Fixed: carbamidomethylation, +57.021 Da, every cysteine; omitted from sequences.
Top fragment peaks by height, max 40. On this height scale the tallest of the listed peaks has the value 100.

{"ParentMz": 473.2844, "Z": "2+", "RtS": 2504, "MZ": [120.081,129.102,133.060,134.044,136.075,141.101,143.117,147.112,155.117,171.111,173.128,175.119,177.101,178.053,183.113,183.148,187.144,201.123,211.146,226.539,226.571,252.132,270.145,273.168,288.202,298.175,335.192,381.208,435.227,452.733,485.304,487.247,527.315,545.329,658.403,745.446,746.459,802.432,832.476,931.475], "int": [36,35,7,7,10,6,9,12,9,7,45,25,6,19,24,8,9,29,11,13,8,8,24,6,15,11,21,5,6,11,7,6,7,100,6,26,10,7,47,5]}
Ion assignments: 147.11 -> y1 +K; 335.19 -> y3 +ST; 545.33 -> y5 +PL; 273.17 -> y5(2+); 745.45 -> y7 +SI; 832.48 -> y8 +S; 201.12 -> b2 +IS; 129.10 -> y1-H2O; 527.32 -> y5-H2O; 183.11 -> b2-H2O; 270.15 -> b3-H2O; 173.13 -> a2; 183.15 -> IP-CO internal; 211.15 -> IP internal; 298.18 -> SIP internal
Top hit: ISSIPLSTK
Probability: 0.99
PTMs: none
Matched intensity: 61%
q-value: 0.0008
Observed mass: 944.554 Da

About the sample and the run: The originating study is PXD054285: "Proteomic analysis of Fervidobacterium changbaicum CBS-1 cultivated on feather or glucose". The material is from Fervidobacterium changbaicum. Conditions of this sample: strain: CBS-1; genome: CP026721. The proteins underwent trypsin digestion. Measurements were performed with Orbitrap Exploris 480 as the instrument.